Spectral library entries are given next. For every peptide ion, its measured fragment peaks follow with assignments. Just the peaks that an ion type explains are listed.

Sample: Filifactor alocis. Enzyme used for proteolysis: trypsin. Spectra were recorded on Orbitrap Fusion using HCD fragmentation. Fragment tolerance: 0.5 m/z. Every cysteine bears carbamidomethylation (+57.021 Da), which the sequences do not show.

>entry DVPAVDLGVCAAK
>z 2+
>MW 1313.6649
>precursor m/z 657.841
Peak m/z,Relative intensity (%),assignment
147.0,3,y1
187.1,24,a2
215.1,4,b2
218.2,3,y2
289.1,2,y3
312.2,3,b3
365.2,2,b4-H2O
383.2,19,b4
384.2,4,b4 iso1
449.2,8,y4
450.2,2,y4 iso1
548.3,2,y5
550.9,100,y11 2+
605.2,22,y6
606.1,6,y6 iso1
718.4,16,y7
719.3,3,y7 iso1
833.4,38,y8
834.3,13,y8 iso1
932.4,40,y9
933.4,14,y9 iso1
1003.4,22,y10
1004.5,7,y10 iso1
1100.4,20,y11
1101.5,10,y11 iso1
Est. probability: 99%